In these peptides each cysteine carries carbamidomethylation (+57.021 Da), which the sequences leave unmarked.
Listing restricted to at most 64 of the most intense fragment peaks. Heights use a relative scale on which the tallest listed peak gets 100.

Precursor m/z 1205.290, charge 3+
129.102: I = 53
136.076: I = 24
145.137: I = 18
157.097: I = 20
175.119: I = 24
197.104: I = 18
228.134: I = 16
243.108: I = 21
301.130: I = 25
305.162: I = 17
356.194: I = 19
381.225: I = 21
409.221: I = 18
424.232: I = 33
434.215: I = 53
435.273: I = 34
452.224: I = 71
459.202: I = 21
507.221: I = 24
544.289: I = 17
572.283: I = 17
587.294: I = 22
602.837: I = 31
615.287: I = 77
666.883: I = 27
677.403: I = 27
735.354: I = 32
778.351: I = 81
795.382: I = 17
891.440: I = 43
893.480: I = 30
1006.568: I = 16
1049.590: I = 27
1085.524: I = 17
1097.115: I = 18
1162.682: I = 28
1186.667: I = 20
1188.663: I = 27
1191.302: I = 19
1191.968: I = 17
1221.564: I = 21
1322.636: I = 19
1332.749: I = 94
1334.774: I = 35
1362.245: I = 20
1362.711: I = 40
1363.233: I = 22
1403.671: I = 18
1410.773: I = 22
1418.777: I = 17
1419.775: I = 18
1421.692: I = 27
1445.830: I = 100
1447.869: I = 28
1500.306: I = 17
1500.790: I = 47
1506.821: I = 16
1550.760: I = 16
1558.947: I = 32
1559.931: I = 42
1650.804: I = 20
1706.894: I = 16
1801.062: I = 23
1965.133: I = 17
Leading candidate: (+43.01)-IASHYYITNDTVQTYNQLLKPTLSEIELFR, probability 99%
Modifications: carbamylation on the N-terminus | Share of listed intensity explained: 68% | Backbone bonds with an ion: 19 of 29 | From protein: U5 small nuclear ribonucleoprotein 200 kDa helicase (SNRNP200, O75643) | Residues: 987-1016
Peak assignments:
129.102: a(1)
136.076: Imm-Y
157.097: b(1)
175.119: y(1)
228.134: b(2)
243.108: internal NQ
301.130: internal HY
305.162: y(2)-NH3
356.194: internal NQL
424.232: a(4)
434.215: b(4)-H2O
435.273: y(3)
452.224: b(4)
459.202: internal ASHY
507.221: internal QTYN
587.294: a(5)
602.837: y(10)²⁺
615.287: b(5)
666.883: y(11)²⁺
677.403: y(5)
778.351: b(6)
891.440: b(7)
893.480: y(7)
1006.568: y(8)
1097.115: y(18)²⁺
1186.667: y(10)-H2O
1188.663: y(20)-NH3²⁺
1221.564: b(10)
1332.749: y(11)
1362.245: y(23)²⁺
1403.671: b(12)-H2O
1418.777: y(24)²⁺
1421.692: b(12)
1445.830: y(12)
1500.306: y(25)²⁺
1558.947: y(13)
1650.804: b(14)
1801.062: y(15)

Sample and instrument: The analysed material came from Homo sapiens. The sample: clinical group: histologically normal; time: adult; material: monocytes; extract: basic reversed-phase peptide fractionation; method: basic reversed-phase fractionation, LTQ Orbitrap Elite; fraction: 05. The peptides result from digestion with trypsin. Fragmentation was done with HCD.